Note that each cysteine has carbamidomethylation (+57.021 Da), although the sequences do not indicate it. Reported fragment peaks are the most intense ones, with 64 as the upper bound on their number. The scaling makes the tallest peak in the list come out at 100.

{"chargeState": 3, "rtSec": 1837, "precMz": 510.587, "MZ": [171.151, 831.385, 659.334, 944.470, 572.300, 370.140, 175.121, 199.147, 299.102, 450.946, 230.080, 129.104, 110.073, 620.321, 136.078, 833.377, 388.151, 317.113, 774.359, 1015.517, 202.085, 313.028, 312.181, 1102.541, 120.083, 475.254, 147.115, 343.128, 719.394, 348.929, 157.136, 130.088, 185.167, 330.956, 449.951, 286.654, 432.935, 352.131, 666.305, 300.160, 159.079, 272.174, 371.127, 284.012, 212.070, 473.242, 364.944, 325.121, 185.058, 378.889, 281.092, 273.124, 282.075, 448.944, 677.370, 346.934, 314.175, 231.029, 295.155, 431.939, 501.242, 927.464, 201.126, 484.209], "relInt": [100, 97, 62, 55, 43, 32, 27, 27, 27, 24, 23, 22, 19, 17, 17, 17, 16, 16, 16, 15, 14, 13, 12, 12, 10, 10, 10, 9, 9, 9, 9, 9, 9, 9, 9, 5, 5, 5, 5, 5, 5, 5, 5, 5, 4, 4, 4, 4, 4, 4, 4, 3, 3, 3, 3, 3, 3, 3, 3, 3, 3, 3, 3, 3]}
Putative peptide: VVDNSALGN(deam)SPYHR (confidence 0.99)
Formula: C65H100N20O23; Calculated mass: 1528.7270 Da; Bond coverage: 11 of 13; Protein's organism: Homo sapiens; Observed mass: 1528.739 Da; Order taken from the database: P11-Y12
Explained peaks: 175.121 y(1) +R; 312.181 y(2) +H; 572.300 y(4) +PY; 286.654 y(4)²⁺; 659.334 y(5) +S; 774.359 y(6) +N(deam); 831.385 y(7) +G; 944.470 y(8) +L; 1015.517 y(9) +A; 1102.541 y(10) +S; 666.305 y(12)²⁺ +DN; 199.147 b(2) +VV; 314.175 b(3) +D; 295.155 y(2)-NH3; 171.151 a(2); 159.079 internal SA; 202.085 internal NS; 230.080 internal DN; 273.124 internal NSA; 299.102 internal DNS-H2O; 317.113 internal DNS; 388.151 internal DNSA; 110.073 imm H; 136.078 imm Y

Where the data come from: Organism(s): Homo sapiens. Protease used: trypsin. The method of fragmentation was HCD.